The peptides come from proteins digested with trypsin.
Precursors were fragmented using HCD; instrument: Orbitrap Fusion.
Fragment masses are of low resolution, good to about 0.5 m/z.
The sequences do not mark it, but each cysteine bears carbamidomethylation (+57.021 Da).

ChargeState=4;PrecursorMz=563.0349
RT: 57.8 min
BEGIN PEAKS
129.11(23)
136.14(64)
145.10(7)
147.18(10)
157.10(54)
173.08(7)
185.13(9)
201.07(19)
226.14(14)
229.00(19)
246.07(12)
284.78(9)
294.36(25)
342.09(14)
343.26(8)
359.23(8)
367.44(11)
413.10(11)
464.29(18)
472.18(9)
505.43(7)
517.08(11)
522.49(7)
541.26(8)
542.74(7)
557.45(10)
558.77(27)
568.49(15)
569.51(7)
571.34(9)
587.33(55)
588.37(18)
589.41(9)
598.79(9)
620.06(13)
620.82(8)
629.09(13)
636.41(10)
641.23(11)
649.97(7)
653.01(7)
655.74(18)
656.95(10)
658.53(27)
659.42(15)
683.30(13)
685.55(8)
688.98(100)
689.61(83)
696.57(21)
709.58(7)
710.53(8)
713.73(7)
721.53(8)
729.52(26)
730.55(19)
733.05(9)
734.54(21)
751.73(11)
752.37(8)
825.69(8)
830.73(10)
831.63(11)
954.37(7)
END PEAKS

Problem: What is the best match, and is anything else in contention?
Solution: KDIDDFKSGYSYTAAPMIVK - almost certain

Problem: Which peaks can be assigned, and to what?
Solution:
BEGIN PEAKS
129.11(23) y1-H2O
136.14(64) Y immonium
145.10(7) none
147.18(10) y1
157.10(54) none
173.08(7) none
185.13(9) none
201.07(19) none
226.14(14) b2-H2O
229.00(19) none
246.07(12) y2 or y4^2+
284.78(9) none
294.36(25) b5^2+ or y5^2+
342.09(14) none
343.26(8) none
359.23(8) y3
367.44(11) none
413.10(11) none
464.29(18) none
472.18(9) b4
505.43(7) none
517.08(11) none
522.49(7) none
541.26(8) y10^2+
542.74(7) none
557.45(10) none
558.77(27) precursor-H2O^4+
568.49(15) none
569.51(7) none
571.34(9) none
587.33(55) y5 or b5
588.37(18) none
589.41(9) none
598.79(9) none
620.06(13) b11-H2O^2+
620.82(8) none
629.09(13) b11^2+
636.41(10) none
641.23(11) none
649.97(7) none
653.01(7) none
655.74(18) none
656.95(10) none
658.53(27) y6
659.42(15) y6 isotope
683.30(13) none
685.55(8) none
688.98(100) none
689.61(83) none
696.57(21) none
709.58(7) none
710.53(8) b12^2+
713.73(7) none
721.53(8) none
729.52(26) y7
730.55(19) none
733.05(9) none
734.54(21) b6
751.73(11) none
752.37(8) none
825.69(8) none
830.73(10) y8
831.63(11) none
954.37(7) none
END PEAKS

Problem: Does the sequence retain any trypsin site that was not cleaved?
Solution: 2: after K1 and K7.

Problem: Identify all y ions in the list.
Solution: y1, y3, y6, y7, y8 and y10.

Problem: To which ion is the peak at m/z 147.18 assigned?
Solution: For m/z 147.18, the assignment is y1: the last residue (K), charge 1+.

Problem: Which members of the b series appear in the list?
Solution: b4, b6, b11 and b12.